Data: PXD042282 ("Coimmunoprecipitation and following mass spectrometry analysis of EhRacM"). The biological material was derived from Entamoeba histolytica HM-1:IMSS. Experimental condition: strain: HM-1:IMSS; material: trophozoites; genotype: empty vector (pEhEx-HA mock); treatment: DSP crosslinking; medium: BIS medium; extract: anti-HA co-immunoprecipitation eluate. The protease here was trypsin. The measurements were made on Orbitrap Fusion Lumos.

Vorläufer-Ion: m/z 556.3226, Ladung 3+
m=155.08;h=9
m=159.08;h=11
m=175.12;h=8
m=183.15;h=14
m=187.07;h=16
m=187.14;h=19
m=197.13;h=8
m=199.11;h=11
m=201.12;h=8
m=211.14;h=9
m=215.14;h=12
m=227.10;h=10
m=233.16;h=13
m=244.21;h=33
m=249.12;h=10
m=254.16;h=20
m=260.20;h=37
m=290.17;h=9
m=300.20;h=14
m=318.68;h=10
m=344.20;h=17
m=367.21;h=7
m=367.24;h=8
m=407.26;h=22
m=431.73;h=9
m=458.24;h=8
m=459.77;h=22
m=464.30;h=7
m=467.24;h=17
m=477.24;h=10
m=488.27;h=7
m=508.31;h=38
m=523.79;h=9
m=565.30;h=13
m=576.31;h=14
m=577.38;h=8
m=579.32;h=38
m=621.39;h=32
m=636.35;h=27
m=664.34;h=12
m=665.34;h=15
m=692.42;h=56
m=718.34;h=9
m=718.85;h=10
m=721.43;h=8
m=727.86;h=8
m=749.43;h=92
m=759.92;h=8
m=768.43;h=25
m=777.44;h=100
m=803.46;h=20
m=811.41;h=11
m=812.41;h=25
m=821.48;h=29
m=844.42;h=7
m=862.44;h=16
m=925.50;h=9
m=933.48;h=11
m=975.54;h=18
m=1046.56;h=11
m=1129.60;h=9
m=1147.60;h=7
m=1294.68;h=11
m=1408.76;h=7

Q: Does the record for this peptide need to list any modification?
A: None.

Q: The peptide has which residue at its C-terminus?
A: Lysine, written K.

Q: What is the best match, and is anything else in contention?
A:
1) IPRPLDGPEALTFLK (confident, 99%)

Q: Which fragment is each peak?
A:
GP internal 155.08
b3-H2O(2+) 175.12
a2 183.15
LT-CO internal 187.14
LT-H2O internal 197.13
PE-CO internal 199.11
b2 211.14
LT internal 215.14
PE internal 227.10
TF internal 249.12
PR internal 254.16
y2 260.20
b3 367.24
y3 407.26
y8(2+) 459.77
b4 464.30
b9(2+) 488.27
y4 508.31
b10(2+) 523.79
b5 577.38
PRPLD internal 579.32
y5 621.39
PRPLDG internal 636.35
a7 721.43
b7 749.43
y14-H2O(2+) 768.43
y14(2+) 777.44
y7-H2O 803.46
y7 821.48
b10 1046.56

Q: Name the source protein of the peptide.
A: Lysine--tRNA ligase (EHI_047810, C4M7X2), residues 396 to 410.

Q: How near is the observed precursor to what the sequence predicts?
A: The error is +0.3 ppm relative to the theoretical m/z of 556.3224.

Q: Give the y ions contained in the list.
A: y2, y3, y4, y5, y7, y8 and y14.